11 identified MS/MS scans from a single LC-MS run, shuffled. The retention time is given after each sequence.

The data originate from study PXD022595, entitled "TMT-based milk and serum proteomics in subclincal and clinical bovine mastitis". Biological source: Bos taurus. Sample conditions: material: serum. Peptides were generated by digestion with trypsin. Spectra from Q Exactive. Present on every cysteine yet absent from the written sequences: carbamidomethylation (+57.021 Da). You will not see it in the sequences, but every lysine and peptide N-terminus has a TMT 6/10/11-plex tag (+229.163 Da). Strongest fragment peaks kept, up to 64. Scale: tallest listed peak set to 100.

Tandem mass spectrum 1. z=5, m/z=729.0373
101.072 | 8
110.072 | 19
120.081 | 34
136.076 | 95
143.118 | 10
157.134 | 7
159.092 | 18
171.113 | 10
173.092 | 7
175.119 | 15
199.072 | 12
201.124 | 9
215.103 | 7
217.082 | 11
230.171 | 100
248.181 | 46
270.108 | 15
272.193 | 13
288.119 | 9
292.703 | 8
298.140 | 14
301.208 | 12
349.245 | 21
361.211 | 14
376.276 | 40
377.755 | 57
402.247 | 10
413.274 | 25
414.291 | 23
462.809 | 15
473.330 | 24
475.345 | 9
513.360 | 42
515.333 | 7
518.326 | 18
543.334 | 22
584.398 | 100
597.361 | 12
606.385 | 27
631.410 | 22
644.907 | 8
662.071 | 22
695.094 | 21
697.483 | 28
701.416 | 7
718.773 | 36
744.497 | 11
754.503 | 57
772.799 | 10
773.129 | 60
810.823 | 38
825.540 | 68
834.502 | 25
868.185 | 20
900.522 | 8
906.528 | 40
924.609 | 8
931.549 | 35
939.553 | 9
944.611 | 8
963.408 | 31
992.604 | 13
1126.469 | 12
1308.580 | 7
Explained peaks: 376.276 is y1 +K, 475.345 is y2 +V, 606.385 is y3 +M, 361.211 is y4++ +D, 834.502 is y5 +L, 931.549 is y6 +P, 644.907 is y7++ +K, 992.604 is y12++, 662.071 is y12+++, 695.094 is y13+++ +V, 718.773 is y14+++ +A, 773.129 is y15+++ +Y, 810.823 is y16+++ +L, 868.185 is y18+++ +TA, 906.528 is y19+++ +D, 939.553 is y20+++ +V, 301.208 is b1 +A, 414.291 is b2 +L, 513.360 is b3 +V, 584.398 is b4 +A, 697.483 is b5 +L, 754.503 is b6 +G, 825.540 is b7 +A, 924.609 is b8 +V, 143.118 is VA-CO internal, 171.113 is VA internal, 173.092 is TA internal, 199.072 is DT-H2O internal, 215.103 is VD internal, 217.082 is DT internal, 270.108 is DTA-H2O internal, 288.119 is DTA internal, 110.072 is immonium H, 136.076 is immonium Y, 230.171 is cleaved tag
Call: ALVALGAVDTALYAVGGKSHKPLDMVK (confidence 99%)
Recorded at 96.5 min

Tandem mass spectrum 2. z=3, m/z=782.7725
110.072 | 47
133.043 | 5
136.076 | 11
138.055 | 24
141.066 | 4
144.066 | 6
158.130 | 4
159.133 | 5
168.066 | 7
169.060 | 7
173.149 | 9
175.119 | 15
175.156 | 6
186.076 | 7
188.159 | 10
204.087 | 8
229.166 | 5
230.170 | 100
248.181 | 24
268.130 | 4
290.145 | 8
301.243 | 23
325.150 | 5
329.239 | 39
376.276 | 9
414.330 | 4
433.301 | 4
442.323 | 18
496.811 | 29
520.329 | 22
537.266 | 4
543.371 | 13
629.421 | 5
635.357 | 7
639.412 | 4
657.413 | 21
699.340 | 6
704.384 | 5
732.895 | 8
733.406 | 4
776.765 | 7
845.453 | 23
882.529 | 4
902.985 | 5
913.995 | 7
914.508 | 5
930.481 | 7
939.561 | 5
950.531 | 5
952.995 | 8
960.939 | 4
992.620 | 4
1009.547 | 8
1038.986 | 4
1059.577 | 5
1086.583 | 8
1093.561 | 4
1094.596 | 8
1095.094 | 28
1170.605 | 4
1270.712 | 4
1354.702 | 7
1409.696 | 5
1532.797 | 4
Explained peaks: 376.276 is y1 +K, 433.301 is y2 +G, 520.329 is y3 +S, 635.357 is y4 +D, 992.620 is y5 +K, 496.811 is y5++, 1270.712 is y7 +YD, 704.384 is y8++ +H, 732.895 is y9++ +G, 845.453 is y11++ +PQ, 952.995 is y13++ +TN, 1009.547 is y14++ +I, 329.239 is b1 +V, 442.323 is b2 +I, 543.371 is b3 +T, 657.413 is b4 +N, 882.529 is b6 +PQ, 1354.702 is b10, 913.995 is b12++ +KD, 639.412 is b4-H2O, 1059.577 is b8-NH3, 301.243 is a1, 414.330 is a2, 629.421 is a4, 776.765 is prec-H2O+++, 110.072 is immonium H, 136.076 is immonium Y, 230.170 is cleaved tag
Call: VITNPQGHYDKDSGK (confidence 99%)
Recorded at 55.8 min

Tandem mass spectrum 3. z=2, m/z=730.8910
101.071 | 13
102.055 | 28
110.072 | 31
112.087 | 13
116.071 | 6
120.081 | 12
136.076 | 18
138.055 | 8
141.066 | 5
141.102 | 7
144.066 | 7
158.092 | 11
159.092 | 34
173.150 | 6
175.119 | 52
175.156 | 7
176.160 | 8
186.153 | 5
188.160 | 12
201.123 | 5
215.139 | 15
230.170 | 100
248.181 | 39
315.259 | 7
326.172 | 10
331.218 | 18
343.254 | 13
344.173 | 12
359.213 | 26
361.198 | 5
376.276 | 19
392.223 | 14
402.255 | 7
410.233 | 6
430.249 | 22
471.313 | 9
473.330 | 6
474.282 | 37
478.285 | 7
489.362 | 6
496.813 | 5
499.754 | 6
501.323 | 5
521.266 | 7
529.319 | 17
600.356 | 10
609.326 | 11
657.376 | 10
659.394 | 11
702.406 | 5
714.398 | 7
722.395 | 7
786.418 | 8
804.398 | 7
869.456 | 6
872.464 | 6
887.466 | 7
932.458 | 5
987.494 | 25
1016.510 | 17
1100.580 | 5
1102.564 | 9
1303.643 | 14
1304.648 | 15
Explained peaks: 175.119 is y1 +R, 361.198 is y2 +W, 474.282 is y3 +L, 804.398 is y7, 932.458 is y8 +Q, 1102.564 is y10 +AV, 359.213 is b1 +E, 430.249 is b2 +A, 529.319 is b3 +V, 657.376 is b4 +Q, 714.398 is b5 +G, 872.464 is b7 +AS, 987.494 is b8 +D, 1100.580 is b9 +L, 158.092 is y1-NH3, 344.173 is y2-NH3, 331.218 is a1, 402.255 is a2, 501.323 is a3, 101.071 is immonium Q, 102.055 is immonium E, 112.087 is immonium R-NH3, 159.092 is immonium W, 230.170 is cleaved tag
Call: EAVQGASDLWR (confidence 99%)
Recorded at 71.7 min

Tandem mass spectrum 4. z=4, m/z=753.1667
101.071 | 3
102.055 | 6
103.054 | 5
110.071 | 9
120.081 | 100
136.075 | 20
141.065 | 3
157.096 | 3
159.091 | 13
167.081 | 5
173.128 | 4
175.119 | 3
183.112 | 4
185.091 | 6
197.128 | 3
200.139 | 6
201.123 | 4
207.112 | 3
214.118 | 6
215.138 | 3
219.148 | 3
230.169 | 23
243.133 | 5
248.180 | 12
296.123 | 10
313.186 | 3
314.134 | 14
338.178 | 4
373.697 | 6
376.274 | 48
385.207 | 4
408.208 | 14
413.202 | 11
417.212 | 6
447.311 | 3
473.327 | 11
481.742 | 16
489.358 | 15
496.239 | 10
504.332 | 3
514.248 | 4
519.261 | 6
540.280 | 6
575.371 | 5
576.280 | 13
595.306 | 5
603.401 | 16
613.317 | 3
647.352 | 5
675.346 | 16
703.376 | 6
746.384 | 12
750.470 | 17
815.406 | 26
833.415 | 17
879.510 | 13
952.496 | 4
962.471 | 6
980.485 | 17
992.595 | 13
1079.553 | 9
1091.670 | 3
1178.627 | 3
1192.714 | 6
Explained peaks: 376.274 is y1 +K, 489.358 is y2 +I, 603.401 is y3 +N, 750.470 is y4 +F, 879.510 is y5 +E, 992.595 is y6 +L, 1091.670 is y7 +V, 1192.714 is y8 +T, 519.261 is b3 +SSD, 576.280 is b4 +G, 675.346 is b5 +V, 746.384 is b6 +A, 833.415 is b7 +S, 980.485 is b8 +F, 1079.553 is b9 +V, 1178.627 is b10 +V, 815.406 is b7-H2O, 962.471 is b8-H2O, 647.352 is a5, 952.496 is a8, 157.096 is GV internal, 167.081 is PS-H2O internal, 173.128 is VT-CO internal, 183.112 is VT-H2O internal, 185.091 is PS internal, 201.123 is VT internal, 214.118 is VN internal, 215.138 is LE-CO internal, 243.133 is LE internal, 296.123 is PSE-H2O internal, 313.186 is VVN internal, 314.134 is PSE internal, 413.202 is PSEV internal, 514.248 is PSEVT internal, 613.317 is PSEVTV internal, 102.055 is immonium E, 120.081 is immonium F, 230.169 is cleaved tag
Call: SSDGVASFVVNLPSEVTVLEFNIK (confidence 99%)
Recorded at 119.4 min

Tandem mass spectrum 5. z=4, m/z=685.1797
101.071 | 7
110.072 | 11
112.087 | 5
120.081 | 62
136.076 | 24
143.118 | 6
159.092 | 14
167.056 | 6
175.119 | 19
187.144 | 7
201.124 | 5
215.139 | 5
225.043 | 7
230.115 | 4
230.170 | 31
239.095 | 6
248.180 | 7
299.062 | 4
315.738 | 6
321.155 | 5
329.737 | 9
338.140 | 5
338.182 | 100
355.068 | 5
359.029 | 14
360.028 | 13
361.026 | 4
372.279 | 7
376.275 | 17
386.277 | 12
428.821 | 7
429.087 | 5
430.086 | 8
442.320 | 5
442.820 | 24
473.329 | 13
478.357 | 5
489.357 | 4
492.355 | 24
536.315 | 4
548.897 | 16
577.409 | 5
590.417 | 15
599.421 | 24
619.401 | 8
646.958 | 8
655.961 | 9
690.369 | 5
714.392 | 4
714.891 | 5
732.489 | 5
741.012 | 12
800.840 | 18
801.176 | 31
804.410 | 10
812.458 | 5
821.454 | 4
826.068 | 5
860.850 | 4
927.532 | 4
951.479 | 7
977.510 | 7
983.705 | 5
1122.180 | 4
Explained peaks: 175.119 is y1 +R, 338.182 is y2 +Y, 714.392 is y12++, 821.454 is y14++ +TL, 927.532 is y16++ +VL, 329.737 is b2++ +AK, 386.277 is b3++ +L, 442.820 is b4++ +L, 983.705 is b5 +V, 492.355 is b5++, 548.897 is b6++ +L, 599.421 is b7++ +T, 655.961 is b8++ +L, 741.012 is b10++ +LG, 826.068 is b12++ +LG, 800.840 is b18+++, 321.155 is y2-NH3, 812.458 is y14-H2O++, 590.417 is b7-H2O++, 646.958 is b8-H2O++, 187.144 is LT-CO internal, 215.139 is LT internal, 112.087 is immonium R-NH3, 120.081 is immonium F, 136.076 is immonium Y, 230.170 is cleaved tag, 714.891 is y12++ isotope, 801.176 is b18+++ isotope
Call: AKLLVLTLLGLGLAFFRDYR (confidence 99%)
Recorded at 137.3 min

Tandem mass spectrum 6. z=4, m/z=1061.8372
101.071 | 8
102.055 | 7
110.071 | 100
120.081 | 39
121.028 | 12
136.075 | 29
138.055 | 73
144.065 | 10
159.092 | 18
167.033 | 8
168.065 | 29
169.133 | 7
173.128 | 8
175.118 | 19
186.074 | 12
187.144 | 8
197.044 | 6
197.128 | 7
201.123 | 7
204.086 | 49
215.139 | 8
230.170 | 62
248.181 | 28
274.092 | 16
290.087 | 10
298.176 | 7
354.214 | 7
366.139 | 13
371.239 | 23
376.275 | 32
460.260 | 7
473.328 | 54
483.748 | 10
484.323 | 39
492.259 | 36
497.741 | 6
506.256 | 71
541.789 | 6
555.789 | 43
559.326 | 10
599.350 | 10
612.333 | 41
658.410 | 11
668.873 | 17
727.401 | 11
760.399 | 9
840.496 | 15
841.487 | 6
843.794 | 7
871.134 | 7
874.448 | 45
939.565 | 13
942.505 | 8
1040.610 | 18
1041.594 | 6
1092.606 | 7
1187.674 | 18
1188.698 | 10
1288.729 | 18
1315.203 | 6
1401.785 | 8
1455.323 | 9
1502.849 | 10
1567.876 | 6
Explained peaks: 175.118 is y1 +R, 371.239 is y3 +PV, 484.323 is y4 +I, 599.350 is y5 +D, 727.401 is y6 +Q, 840.496 is y7 +L, 939.565 is y8 +V, 1040.610 is y9 +T, 1187.674 is y10 +F, 1288.729 is y11 +T, 1401.785 is y12 +L, 1502.849 is y13 +T, 1567.876 is y25++, 460.260 is b2 +TE, 559.326 is b3 +V, 760.399 is b5 +SN, 874.448 is b6 +N, 506.256 is b7++ +H, 555.789 is b8++ +V, 612.333 is b9++ +L, 668.873 is b10++ +I, 1092.606 is b15++, 1315.203 is b19++, 354.214 is y3-NH3, 497.741 is b7-NH3++, 169.133 is PV-CO internal, 173.128 is VT-CO internal, 187.144 is TL-CO internal, 197.128 is PV internal, 201.123 is VT internal, 215.139 is TL internal, 101.071 is immonium Q, 102.055 is immonium E, 110.071 is immonium H, 120.081 is immonium F, 136.075 is immonium Y, 230.170 is cleaved tag
Call: TEVSNNHVLIYLDKVTNETLTLTFTVLQDIPVR (confidence 90%)
Recorded at 132.5 min

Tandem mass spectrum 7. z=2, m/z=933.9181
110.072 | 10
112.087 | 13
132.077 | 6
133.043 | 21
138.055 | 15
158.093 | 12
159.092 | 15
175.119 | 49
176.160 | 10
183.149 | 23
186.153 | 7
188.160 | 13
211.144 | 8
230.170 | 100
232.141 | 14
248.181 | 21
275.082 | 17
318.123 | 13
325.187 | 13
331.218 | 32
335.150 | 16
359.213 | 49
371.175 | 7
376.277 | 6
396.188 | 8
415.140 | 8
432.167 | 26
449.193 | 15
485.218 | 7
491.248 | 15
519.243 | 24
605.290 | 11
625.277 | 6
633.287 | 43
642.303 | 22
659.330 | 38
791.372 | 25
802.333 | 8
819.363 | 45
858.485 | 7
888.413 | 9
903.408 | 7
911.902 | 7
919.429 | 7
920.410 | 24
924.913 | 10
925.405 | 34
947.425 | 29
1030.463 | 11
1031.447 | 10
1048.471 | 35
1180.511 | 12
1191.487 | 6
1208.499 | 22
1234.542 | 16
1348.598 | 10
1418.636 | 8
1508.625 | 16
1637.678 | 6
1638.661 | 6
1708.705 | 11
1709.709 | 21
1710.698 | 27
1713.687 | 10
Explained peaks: 175.119 is y1 +R, 335.150 is y2 +C, 449.193 is y3 +N, 659.330 is y5 +PI, 920.410 is y7 +TC, 1234.542 is y9 +WQ, 1348.598 is y10 +N, 1508.625 is y11 +C, 359.213 is b1 +E, 519.243 is b2 +C, 633.287 is b3 +N, 819.363 is b4 +W, 947.425 is b5 +Q, 1048.471 is b6 +T, 1208.499 is b7 +C, 1418.636 is b9 +PI, 158.093 is y1-NH3, 318.123 is y2-NH3, 432.167 is y3-NH3, 642.303 is y5-NH3, 802.333 is b4-NH3, 1030.463 is b6-H2O, 1031.447 is b6-NH3, 1191.487 is b7-NH3, 331.218 is a1, 491.248 is a2, 605.290 is a3, 791.372 is a4, 919.429 is a5, 1180.511 is a7, 924.913 is prec-H2O++, 925.405 is prec-NH3++, 183.149 is PI-CO internal, 211.144 is PI internal, 275.082 is CN internal, 325.187 is PIN internal, 371.175 is CPI internal, 485.218 is CPIN internal, 112.087 is immonium R-NH3, 133.043 is immonium C(cam), 159.092 is immonium W, 230.170 is cleaved tag
Call: ECNWQTCPINCR (confidence 99%)
Recorded at 62.2 min

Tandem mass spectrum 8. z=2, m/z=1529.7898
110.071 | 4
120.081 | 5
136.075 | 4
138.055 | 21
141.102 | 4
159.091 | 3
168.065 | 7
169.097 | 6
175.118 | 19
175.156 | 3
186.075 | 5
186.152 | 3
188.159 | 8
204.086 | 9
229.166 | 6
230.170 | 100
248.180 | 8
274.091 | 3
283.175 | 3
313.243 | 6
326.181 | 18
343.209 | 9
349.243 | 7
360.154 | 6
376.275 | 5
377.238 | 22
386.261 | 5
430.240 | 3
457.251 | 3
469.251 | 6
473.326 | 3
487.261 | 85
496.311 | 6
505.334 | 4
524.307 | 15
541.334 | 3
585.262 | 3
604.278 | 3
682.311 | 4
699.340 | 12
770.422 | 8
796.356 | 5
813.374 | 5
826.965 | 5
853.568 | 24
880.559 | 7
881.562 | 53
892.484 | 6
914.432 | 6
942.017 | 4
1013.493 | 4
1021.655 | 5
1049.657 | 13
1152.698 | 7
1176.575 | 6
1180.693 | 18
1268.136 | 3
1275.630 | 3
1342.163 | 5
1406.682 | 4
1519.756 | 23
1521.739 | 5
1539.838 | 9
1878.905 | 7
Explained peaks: 175.118 is y1 +R, 343.209 is y3 +PA, 430.240 is y4 +S, 487.261 is y5 +G, 699.340 is y7 +PD, 813.374 is y8 +N, 914.432 is y9 +T, 1013.493 is y10 +V, 1275.630 is y12 +VY, 1406.682 is y13 +M, 1519.756 is y14 +L, 1878.905 is y17 +PFD, 1268.136 is y21++, 377.238 is b1 +F, 524.307 is b2 +F, 881.562 is b3 +K, 1049.657 is b5 +PA, 1180.693 is b6 +M, 1539.838 is b9 +PFD, 892.484 is b11++ +LM, 942.017 is b12++ +V, 326.181 is y3-NH3, 469.251 is y5-H2O, 585.262 is y6-NH3, 682.311 is y7-NH3, 796.356 is y8-NH3, 349.243 is a1, 496.311 is a2, 853.568 is a3, 1021.655 is a5, 1152.698 is a6, 141.102 is PA-CO internal, 169.097 is PA internal, 360.154 is PFD internal, 505.334 is FK internal, 604.278 is PFDLM internal, 120.081 is immonium F, 136.075 is immonium Y, 230.170 is cleaved tag
Call: FFKPAMPFDLMVYVTNPDGSPAR (confidence 90%)
Recorded at 109.3 min

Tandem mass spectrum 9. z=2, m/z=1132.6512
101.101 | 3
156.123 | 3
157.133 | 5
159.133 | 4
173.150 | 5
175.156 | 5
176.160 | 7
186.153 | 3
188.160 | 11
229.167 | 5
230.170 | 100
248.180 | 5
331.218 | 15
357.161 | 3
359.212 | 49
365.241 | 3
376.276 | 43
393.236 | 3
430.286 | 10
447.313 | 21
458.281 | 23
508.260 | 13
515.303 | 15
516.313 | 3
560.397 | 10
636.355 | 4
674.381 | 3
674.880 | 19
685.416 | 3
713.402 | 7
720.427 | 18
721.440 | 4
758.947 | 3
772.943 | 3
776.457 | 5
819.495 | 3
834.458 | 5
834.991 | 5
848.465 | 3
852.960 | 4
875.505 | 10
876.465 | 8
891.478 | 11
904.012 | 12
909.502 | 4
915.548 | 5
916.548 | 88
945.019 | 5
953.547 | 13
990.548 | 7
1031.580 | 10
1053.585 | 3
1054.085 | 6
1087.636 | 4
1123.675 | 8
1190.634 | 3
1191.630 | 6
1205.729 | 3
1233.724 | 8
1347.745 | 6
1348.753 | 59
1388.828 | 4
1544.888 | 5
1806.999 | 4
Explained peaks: 376.276 is y1 +K, 447.313 is y2 +A, 560.397 is y3 +L, 720.427 is y4 +C, 819.495 is y5 +V, 916.548 is y6 +P, 1031.580 is y7 +D, 1388.828 is y8 +K, 776.457 is y9++ +Y, 875.505 is y11++ +PT, 904.012 is y12++ +G, 953.547 is y13++ +V, 359.212 is b1 +E, 458.281 is b2 +V, 515.303 is b3 +G, 713.402 is b5 +PT, 876.465 is b6 +Y, 1233.724 is b7 +K, 1348.753 is b8 +D, 674.880 is b8++, 772.943 is b10++ +PV, 852.960 is b11++ +C, 909.502 is b12++ +L, 945.019 is b13++ +A, 331.218 is a1, 430.286 is a2, 1205.729 is a7, 357.161 is PVC internal, 636.355 is YKD internal, 834.458 is PTYKD internal, 230.170 is cleaved tag
Call: EVGPTYKDPVCLAK (confidence 99%)
Recorded at 71.2 min

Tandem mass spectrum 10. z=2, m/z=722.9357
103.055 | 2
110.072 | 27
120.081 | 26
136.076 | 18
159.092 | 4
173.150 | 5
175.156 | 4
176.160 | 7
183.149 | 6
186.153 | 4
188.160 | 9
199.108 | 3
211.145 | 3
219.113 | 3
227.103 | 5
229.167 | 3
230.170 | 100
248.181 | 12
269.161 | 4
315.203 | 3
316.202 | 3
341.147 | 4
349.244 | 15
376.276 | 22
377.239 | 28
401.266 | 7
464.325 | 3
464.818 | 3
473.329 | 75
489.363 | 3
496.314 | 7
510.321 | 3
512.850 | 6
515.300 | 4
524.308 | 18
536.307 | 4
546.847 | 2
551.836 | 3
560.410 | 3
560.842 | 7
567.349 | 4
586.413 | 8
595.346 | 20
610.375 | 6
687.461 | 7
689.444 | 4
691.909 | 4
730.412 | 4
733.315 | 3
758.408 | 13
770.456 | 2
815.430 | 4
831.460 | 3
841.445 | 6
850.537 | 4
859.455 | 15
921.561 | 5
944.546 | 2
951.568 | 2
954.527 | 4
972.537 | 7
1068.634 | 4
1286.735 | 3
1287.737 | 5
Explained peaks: 376.276 is y1 +K, 473.329 is y2 +P, 586.413 is y3 +L, 687.461 is y4 +T, 921.561 is y6 +AY, 1068.634 is y7 +F, 377.239 is b1 +F, 524.308 is b2 +F, 595.346 is b3 +A, 758.408 is b4 +Y, 859.455 is b5 +T, 972.537 is b6 +L, 841.445 is b5-H2O, 954.527 is b6-H2O, 349.244 is a1, 496.314 is a2, 567.349 is a3, 730.412 is a4, 831.460 is a5, 944.546 is a6, 183.149 is LP-CO internal, 211.145 is LP internal, 219.113 is FA internal, 120.081 is immonium F, 136.076 is immonium Y, 230.170 is cleaved tag
Call: FFAYTLPK (confidence 99%)
Recorded at 90.5 min

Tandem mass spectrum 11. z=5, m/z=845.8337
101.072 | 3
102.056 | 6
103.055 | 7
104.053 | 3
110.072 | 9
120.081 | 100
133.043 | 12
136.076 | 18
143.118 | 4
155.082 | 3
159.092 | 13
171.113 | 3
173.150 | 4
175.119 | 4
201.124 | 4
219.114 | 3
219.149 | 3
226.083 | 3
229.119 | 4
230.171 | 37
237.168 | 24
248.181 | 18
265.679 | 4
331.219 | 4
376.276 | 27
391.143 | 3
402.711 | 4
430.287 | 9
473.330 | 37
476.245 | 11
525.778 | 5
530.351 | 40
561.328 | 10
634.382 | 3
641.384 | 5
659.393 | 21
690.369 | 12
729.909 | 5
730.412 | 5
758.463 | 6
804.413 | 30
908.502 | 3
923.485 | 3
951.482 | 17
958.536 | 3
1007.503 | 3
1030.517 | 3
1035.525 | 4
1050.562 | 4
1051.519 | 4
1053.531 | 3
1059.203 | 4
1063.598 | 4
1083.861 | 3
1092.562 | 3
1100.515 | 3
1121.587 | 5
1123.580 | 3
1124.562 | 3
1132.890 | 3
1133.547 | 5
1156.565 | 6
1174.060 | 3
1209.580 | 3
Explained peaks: 376.276 is y1 +K, 473.330 is y2 +P, 237.168 is y2++, 530.351 is y3 +G, 265.679 is y3++, 659.393 is y4 +E, 758.463 is y5 +V, 1035.525 is y21+++, 1059.203 is y22+++ +A, 331.219 is b1 +T, 430.287 is b2 +V, 561.328 is b3 +M, 690.369 is b4 +E, 804.413 is b5 +N, 951.482 is b6 +F, 1121.587 is b8 +VA, 1030.517 is b21+++, 1083.861 is b22+++ +C, 1132.890 is b23+++ +F, 1156.565 is b24+++ +A, 641.384 is y4-H2O, 923.485 is a6, 143.118 is VA-CO internal, 155.082 is GP internal, 171.113 is VA internal, 201.124 is VE-CO internal, 219.114 is AF internal, 229.119 is VE internal, 102.056 is immonium E, 104.053 is immonium M, 120.081 is immonium F, 133.043 is immonium C(cam), 230.171 is cleaved tag
Call: TVMENFVAFVDKCCAADDKEACFAVEGPK (confidence 99%)
Recorded at 98.1 min